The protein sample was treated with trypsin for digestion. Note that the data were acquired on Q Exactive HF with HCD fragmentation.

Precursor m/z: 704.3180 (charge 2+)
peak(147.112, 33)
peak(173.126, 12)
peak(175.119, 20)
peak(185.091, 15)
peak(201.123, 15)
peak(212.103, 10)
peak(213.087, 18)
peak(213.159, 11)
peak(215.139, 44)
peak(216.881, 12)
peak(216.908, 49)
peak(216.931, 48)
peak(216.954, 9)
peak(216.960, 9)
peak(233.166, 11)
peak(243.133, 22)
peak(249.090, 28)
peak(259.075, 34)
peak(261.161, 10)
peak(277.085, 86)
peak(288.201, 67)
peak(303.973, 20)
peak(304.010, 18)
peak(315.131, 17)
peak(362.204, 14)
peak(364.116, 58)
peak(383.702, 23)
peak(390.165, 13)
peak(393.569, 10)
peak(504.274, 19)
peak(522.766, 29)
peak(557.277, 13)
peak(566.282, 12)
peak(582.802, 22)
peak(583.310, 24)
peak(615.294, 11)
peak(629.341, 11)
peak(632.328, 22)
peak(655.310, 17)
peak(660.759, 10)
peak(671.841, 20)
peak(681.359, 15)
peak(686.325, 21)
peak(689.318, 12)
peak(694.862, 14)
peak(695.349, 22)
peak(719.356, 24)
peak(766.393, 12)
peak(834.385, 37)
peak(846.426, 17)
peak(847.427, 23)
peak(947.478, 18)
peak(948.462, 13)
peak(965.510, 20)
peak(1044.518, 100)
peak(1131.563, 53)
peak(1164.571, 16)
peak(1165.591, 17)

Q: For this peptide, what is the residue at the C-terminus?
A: Lysine (K).

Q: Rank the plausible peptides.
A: M[+15.9949]ESPIDSADDLAK
Probability correct: 99%

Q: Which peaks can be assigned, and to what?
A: {"1044.518": "y10", "277.085": "b2", "364.116": "b3", "1131.563": "y11", "834.385": "y8", "259.075": "b2-H2O", "147.112": "y1", "522.766": "y10++", "249.090": "a2", "719.356": "y7", "632.328": "y6", "947.478": "y9", "213.087": "b2-CH4SO", "201.123": "y2-NH3", "185.091": "internal SP", "557.277": "y11-H2O++", "566.282": "y11++", "615.294": "y6-NH3"}

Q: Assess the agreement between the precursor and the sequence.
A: Using the theoretical m/z of 704.3190, one obtains an error of -1.5 ppm.